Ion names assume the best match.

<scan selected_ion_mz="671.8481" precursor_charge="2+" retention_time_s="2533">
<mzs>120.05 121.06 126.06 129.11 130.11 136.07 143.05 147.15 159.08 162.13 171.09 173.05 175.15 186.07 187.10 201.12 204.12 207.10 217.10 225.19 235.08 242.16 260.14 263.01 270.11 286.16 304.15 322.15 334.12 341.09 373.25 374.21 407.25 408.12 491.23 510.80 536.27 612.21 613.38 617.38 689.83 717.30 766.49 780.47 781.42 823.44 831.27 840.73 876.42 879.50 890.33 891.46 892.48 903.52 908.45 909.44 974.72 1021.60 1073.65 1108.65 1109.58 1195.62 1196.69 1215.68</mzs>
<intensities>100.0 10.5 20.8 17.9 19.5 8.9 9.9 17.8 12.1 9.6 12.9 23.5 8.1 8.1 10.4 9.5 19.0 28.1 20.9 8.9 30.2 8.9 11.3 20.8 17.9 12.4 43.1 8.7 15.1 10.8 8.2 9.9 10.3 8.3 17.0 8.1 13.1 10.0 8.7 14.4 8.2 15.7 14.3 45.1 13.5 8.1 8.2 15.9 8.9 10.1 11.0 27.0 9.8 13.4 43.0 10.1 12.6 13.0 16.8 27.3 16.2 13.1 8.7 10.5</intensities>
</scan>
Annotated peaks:
  147.15 y1+
  260.14 y2+
  373.25 y3+
  617.38 y5+
  780.47 y6+
  908.45 y7+
  1021.60 y8+
  1108.65 y9+
  1195.62 y10+
  235.08 b2+
  322.15 b3+
  129.11 y1-H2O+
  130.11 y1-NH3+
  242.16 y2-H2O+
  891.46 y7-NH3+
  217.10 b2-H2O+
  304.15 b3-H2O+
  207.10 a2+
  407.25 a4+
  136.07 imm. Y
  781.42 y6+ M+1
  892.48 y7-NH3+ M+1
  909.44 y7+ M+1
  1109.58 y9+ M+1
Peptide call: FSSIQYEDILK, probability 99%
Molecular formula: C62H95N13O20
Monoisotopic mass: 1341.6816 Da
Mass error: +0.0 ppm
Explained intensity: 45%
Backbone bonds with an ion: 9 of 10
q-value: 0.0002
Observed mass: 1341.682 Da
Order not fixed by the main ion series: E7-D8

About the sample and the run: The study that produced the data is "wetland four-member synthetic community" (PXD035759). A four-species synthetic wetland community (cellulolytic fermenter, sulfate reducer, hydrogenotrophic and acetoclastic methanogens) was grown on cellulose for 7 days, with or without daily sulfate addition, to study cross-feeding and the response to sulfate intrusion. Sample details: organism: Ruminiclostridium cellulolyticum + Desulfovibrio vulgaris + Methanospirillum hungatei + Methanosaeta concilii; strain: H10 + Hildenborough + JF-1 + GP6; material: cells (quad-culture cell pellet); medium: modified VM medium with 10 g/L cellulose. The protease here was trypsin. Measured on LTQ Orbitrap Elite (HCD). Fragment m/z values are accurate only to about 0.5.